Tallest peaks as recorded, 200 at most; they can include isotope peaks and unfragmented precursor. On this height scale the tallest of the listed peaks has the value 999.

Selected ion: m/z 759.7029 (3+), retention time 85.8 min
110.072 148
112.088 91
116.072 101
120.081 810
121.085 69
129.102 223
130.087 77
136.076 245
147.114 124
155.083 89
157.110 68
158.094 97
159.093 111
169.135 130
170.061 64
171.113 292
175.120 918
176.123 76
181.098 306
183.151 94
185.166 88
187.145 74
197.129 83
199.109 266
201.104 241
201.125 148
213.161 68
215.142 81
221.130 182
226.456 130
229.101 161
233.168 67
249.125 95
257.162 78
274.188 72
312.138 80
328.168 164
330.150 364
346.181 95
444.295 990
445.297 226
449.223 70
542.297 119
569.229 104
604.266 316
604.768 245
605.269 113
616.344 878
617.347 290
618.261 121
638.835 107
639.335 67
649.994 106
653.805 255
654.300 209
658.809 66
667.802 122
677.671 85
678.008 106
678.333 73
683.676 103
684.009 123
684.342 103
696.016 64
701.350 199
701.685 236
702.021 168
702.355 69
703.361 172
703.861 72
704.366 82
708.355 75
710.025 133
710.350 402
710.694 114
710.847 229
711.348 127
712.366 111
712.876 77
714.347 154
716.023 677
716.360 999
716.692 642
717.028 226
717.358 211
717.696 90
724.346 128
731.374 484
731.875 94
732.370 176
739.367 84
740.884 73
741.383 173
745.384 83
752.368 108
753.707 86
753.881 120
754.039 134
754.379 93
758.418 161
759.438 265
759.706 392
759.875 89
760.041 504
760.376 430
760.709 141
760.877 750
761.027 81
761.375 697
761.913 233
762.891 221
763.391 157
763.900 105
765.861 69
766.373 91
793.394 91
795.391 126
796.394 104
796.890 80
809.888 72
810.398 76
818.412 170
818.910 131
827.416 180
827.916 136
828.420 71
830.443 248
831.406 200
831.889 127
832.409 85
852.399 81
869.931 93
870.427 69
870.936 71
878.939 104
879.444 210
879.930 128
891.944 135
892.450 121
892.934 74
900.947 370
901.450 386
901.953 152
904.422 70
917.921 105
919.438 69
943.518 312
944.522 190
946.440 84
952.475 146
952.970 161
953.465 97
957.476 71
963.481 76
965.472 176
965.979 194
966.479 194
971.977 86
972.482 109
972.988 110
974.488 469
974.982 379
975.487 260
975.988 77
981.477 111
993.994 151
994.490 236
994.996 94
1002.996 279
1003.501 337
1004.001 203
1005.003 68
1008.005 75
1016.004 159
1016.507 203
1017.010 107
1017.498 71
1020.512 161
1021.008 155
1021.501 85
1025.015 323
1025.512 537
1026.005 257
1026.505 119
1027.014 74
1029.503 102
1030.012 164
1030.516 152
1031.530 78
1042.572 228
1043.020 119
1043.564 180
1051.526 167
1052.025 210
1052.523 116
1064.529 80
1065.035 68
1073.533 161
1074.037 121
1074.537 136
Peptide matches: not identified
Measured neutral mass: 2276.087 Da

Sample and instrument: The enzyme used for digestion was trypsin. The fragments were produced by HCD.